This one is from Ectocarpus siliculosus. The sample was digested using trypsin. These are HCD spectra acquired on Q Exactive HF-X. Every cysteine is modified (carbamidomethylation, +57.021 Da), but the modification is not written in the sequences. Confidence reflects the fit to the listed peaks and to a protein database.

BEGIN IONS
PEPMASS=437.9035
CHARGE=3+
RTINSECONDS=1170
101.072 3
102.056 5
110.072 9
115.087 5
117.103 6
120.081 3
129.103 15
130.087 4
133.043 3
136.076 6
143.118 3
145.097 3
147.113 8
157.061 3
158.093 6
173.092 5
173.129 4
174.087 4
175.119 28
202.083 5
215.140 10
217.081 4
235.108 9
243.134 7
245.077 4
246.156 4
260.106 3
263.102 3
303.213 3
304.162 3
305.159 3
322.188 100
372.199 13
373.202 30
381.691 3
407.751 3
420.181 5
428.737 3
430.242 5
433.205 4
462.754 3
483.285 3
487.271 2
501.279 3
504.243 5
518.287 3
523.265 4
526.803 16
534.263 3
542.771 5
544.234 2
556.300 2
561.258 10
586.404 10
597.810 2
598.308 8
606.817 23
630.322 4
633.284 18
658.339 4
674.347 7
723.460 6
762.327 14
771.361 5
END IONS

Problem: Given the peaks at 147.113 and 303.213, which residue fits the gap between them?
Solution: Observed difference: 156.100. Matching residue: arginine (R). Residue mass: 156.101.

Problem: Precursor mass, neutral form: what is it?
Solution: Computed: 1310.689 Da. Method: (m/z − 1.00728) × 3.

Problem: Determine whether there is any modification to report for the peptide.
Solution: No modifications to list.

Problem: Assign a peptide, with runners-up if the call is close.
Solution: VCSNQHGLIRK (confidence 99%)

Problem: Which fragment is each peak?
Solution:
y10++	606.817
y9++	526.803
y1-H2O	129.103
y5	586.404
Imm-H	110.072
y10-NH3++	598.308
y1	147.113
y6	723.460
y1-NH3	130.087
Imm-Q	101.072
b2	260.106
y9-NH3++	518.287
Imm-C(cam)	133.043
y8++	483.285
y2	303.213
y10-H2O++	597.810